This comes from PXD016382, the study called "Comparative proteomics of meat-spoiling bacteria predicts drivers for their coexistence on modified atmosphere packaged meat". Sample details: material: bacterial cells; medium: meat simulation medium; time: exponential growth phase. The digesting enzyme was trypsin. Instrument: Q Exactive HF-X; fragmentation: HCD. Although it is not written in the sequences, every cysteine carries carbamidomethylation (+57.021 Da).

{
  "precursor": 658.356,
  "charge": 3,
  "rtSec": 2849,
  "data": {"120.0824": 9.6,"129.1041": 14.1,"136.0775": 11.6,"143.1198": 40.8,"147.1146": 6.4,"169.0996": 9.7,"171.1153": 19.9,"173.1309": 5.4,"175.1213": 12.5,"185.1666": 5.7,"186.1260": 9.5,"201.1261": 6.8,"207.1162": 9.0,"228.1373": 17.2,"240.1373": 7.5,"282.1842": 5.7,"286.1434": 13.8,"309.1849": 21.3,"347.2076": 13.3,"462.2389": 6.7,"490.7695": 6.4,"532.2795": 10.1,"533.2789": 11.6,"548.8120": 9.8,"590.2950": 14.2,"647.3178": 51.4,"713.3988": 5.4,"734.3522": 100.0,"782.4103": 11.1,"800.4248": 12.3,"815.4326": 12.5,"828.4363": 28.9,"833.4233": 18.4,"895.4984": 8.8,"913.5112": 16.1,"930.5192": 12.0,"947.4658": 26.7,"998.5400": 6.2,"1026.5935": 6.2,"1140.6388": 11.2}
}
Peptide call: EKLDAGVSILNVSGGADTAR 99%
Mods: none
Monoisotopic mass: 1972.0225 Da
Backbone bonds with an ion: 12 of 19
From protein: Hydrolase (RAK27_00970, A0AAW9JNQ7)
Location: 146-165
Measured neutral mass: 1972.046 Da
Peak identities:
| m/z | ion |
|---|---|
| 734.35 | y_8 |
| 647.32 | y_7 |
| 947.47 | y_10 |
| 833.42 | y_9 |
| 228.14 | internal-LN |
| 913.51 | b_9 |
| 590.30 | y_6 |
| 347.21 | y_3 |
| 175.12 | y_1 |
| 800.42 | b_8 |
| 533.28 | y_5 |
| 1140.64 | b_11 |
| 782.41 | b_8-H2O |
| 895.50 | b_9-H2O |
| 240.14 | b_2-H2O |
| 201.13 | internal-SI |
| 462.24 | y_4 |
| 1026.59 | b_10 |
| 173.13 | internal-SI-CO |
| 713.40 | b_7 |